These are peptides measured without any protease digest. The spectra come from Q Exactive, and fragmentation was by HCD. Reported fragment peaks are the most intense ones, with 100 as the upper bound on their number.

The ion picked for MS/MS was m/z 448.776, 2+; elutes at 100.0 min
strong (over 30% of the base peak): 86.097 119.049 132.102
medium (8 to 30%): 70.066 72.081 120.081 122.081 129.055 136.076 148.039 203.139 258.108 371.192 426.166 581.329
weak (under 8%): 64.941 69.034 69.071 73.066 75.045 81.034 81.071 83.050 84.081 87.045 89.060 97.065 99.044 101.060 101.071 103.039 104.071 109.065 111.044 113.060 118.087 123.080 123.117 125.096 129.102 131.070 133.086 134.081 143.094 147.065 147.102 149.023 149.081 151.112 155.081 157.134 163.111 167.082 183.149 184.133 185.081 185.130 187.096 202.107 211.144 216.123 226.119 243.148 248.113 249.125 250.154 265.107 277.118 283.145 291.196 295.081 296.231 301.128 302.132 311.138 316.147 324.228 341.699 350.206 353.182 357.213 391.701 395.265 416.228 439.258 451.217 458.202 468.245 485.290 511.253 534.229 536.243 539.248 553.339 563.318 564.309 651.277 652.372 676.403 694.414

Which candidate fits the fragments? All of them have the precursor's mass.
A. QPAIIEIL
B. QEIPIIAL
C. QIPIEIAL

Best fit: B

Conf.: high
Peaks accounted for: {"86.097": "Imm-L/I", "132.102": "y1", "203.139": "y2", "581.329": "b5", "371.192": "b3", "70.066": "Imm-P", "258.108": "b2", "183.149": "int. IP-28", "694.414": "b6", "211.144": "int. IP", "468.245": "b4", "563.318": "b5-18", "324.228": "int. IPI", "185.130": "y2-18", "353.182": "b3-18", "564.309": "b5-17", "451.217": "b4-17", "101.071": "a1", "676.403": "b6-18", "395.265": "int. PIIA"}